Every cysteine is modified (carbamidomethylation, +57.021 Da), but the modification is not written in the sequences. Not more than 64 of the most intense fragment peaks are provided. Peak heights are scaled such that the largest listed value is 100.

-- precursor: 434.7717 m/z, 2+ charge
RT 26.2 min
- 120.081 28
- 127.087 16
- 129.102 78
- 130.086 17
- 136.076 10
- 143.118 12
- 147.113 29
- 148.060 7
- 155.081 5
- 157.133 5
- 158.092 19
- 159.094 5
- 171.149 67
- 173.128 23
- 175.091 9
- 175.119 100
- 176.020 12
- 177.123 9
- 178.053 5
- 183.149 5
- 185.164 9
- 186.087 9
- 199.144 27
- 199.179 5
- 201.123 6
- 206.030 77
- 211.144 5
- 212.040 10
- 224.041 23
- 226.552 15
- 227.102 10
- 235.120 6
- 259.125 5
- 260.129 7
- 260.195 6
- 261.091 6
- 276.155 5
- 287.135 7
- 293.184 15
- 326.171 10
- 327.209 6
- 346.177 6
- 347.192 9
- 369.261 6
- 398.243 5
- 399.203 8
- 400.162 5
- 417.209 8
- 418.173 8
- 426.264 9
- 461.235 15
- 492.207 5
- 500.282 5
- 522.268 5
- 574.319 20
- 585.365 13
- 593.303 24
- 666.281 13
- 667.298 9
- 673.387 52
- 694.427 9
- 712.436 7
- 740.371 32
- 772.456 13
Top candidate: RLVPLDR
Reliability: 0.80
Observed mass: 867.529 Da
Interpreted peaks: y1 175.119; y1-NH3 158.092; precursor-NH3++ 426.264; b6 694.427; y6 712.436; b3 369.261; y4 500.282; y1-NH3 isotope 159.094

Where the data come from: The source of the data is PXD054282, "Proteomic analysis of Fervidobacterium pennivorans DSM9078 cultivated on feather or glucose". Sample organism: Fervidobacterium pennivorans DSM 9078. Protease: trypsin. Mass spectrometer used: Orbitrap Exploris 480.